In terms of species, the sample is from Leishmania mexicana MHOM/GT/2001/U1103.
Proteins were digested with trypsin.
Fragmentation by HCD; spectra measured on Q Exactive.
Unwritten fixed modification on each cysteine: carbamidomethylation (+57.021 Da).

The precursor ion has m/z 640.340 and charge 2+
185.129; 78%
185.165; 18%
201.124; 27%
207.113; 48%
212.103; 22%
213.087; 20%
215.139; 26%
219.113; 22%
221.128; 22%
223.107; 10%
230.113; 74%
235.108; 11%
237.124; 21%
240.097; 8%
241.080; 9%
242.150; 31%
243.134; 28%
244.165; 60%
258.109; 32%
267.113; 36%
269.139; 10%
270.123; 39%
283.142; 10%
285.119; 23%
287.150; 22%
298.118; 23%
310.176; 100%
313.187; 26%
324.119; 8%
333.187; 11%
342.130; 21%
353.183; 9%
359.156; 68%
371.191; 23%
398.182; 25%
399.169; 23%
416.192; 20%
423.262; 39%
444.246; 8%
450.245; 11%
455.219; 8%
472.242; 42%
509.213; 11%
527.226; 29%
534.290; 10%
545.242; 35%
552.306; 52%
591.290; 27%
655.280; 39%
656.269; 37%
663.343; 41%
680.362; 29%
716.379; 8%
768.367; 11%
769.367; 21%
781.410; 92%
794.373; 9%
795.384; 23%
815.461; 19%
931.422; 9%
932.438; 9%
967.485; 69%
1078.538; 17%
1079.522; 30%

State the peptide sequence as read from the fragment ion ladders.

The precursor m/z of 640.340 at charge 2+ translates to a neutral mass of 1278.665 Da.

y ions in order from the C-terminus, measured from water plus a proton (19.018):
y2 310.176: +291.158 = a gap that could be K + Y
y3 423.262: +113.086 = L/I
y4 552.306: +129.044 = E
y5 680.362: +128.056 = Q
y6 781.410: +101.048 = T
y7 967.485: +186.075 = W
Difference between MH+ and the last y ion: 312.19 = perhaps R + R

Reading the b ions from the N-terminus, with a proton (1.007) as the start:
b2 185.129: +184.122 = a gap that could be A + L/I
b3 313.187: +128.058 = Q

These steps get as far as <gap 184.122>QWTQEL<gap 291.158>, leaving the gaps open. L is written for L/I.

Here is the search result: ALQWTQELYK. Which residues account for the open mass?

184.122 = AL (calculated 184.121)
291.158 = YK (calculated 291.158)
Its calculated mass is 1278.661 Da, and the precursor gives 1278.665.

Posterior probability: 0.99
Fragment ions: 310.176 (y2), 781.410 (y6), 185.129 (b2), 967.485 (y7), 359.156 (int(TQE)), 552.306 (y4), 472.242 (int(TQEL)), 663.343 (y5-NH3), 423.262 (y3), 680.362 (y5), 313.187 (b3), 398.182 (int(QWT-H2O)), 371.191 (int(QEL)), 416.192 (int(QWT)), 534.290 (y4-H2O), 353.183 (int(QEL-H2O))